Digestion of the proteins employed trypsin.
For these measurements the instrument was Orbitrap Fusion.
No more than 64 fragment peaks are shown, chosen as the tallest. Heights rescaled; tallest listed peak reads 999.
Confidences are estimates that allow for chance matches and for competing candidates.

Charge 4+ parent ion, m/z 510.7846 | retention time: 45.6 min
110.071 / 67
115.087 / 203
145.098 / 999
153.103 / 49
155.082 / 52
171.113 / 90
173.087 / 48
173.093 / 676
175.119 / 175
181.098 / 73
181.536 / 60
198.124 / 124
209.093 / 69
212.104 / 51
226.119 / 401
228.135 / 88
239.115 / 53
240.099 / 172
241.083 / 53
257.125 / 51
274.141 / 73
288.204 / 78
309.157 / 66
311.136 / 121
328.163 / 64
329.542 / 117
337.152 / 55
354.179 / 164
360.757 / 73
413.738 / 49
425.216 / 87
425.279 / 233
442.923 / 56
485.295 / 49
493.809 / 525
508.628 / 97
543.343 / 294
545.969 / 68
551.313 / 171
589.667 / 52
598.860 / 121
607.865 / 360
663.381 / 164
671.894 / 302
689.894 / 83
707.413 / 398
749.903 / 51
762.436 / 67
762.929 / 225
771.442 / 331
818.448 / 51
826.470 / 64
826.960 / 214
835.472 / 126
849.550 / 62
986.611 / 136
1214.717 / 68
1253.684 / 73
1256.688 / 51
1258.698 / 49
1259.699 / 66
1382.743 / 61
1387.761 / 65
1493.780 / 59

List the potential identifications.
TATPQQAQEVHEK(+304.21)LR
Match probability: 99%

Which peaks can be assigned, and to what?
ion	m/z
immonium H	110.071
a2	145.098
b2-H2O	155.082
b2	173.093
y1	175.119
int PQ-CO	198.124
int PQ	226.119
int QQ	257.125
b3	274.141
y2	288.204
int QQA	328.163
y5^3+	329.542
int PQQ	354.179
y3^2+	360.757
int PQQA	425.216
y4^2+	425.279
y5-NH3^2+	485.295
y5^2+	493.809
y6^2+	543.343
y12^3+	589.667
y7-H2O^2+	598.860
y7^2+	607.865
y8-NH3^2+	663.381
y8^2+	671.894
y9^2+	707.413
y10-H2O^2+	762.436
y10-NH3^2+	762.929
y10^2+	771.442
y11-H2O^2+	826.470
y11-NH3^2+	826.960
y11^2+	835.472
y4	849.550
y5	986.611
y7	1214.717

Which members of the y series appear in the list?
y1, y2, y3, y4, y5, y6, y7, y8, y9, y10, y11 and y12.